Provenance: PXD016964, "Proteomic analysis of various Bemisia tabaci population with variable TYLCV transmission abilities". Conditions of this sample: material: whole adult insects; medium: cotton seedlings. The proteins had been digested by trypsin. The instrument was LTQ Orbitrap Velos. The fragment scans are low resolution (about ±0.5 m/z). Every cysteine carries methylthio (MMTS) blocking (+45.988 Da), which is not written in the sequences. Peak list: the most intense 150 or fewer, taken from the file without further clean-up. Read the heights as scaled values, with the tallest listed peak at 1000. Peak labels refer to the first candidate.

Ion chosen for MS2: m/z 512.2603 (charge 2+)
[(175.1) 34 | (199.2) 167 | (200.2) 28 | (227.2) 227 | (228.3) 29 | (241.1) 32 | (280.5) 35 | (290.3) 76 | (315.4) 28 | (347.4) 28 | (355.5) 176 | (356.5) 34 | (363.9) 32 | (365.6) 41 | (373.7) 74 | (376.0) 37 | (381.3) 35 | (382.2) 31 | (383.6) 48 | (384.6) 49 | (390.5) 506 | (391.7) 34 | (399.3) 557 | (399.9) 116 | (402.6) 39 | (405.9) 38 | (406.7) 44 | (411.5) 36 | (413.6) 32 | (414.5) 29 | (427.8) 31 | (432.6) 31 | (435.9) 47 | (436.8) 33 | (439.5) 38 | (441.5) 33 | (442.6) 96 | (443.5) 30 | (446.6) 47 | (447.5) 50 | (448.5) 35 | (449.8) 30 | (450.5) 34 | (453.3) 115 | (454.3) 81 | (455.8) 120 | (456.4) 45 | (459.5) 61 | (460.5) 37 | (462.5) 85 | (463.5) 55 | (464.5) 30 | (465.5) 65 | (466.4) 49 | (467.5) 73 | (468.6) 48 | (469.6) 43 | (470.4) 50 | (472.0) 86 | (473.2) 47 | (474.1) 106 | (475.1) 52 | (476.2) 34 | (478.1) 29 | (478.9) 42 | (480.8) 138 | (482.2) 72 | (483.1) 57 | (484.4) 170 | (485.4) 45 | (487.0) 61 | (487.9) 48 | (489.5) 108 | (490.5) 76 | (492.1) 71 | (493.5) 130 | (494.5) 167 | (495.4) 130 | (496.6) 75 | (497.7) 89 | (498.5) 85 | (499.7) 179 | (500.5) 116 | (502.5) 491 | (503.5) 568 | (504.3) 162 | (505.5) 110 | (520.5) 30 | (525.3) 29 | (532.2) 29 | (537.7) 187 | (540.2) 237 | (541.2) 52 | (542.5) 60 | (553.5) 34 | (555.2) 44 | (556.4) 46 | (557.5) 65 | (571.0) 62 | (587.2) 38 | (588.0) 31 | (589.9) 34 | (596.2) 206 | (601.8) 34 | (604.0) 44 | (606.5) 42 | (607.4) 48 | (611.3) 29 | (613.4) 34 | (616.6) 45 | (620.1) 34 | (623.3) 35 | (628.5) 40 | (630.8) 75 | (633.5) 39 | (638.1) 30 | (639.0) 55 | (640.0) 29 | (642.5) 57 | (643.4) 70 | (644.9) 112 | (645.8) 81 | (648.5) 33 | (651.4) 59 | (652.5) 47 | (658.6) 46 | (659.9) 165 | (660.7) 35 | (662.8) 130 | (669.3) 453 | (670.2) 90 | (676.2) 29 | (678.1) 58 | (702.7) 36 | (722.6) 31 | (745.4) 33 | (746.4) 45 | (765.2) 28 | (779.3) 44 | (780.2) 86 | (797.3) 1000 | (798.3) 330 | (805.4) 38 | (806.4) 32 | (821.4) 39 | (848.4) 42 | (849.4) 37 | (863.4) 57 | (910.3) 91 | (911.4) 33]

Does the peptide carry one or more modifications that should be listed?
No modification to report.

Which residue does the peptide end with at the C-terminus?
R = arginine.

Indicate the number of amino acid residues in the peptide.
8 amino acid residues.

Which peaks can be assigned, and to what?
175.1: y1, 453.3: y3, 540.2: y4, 669.3: y5, 797.3: y6, 399.3: y6++, 910.3: y7, 455.8: y7++, 227.2: b2, 484.4: b4, 780.2: y6-NH3, 199.2: a2, 503.5: prec-H2O++, 485.4: b4 iso1, 541.2: y4 iso1, 670.2: y5 iso1, 798.3: y6 iso1, 911.4: y7 iso1

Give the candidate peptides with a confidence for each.
ILQESYDR
Confidence in the match: secure, 99%
Also possible: none in contention

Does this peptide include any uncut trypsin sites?
None were missed.

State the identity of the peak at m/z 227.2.
The ion b2 accounts for m/z 227.2: the first 2 residues (IL), charge 1+.

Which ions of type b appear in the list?
b2 and b4.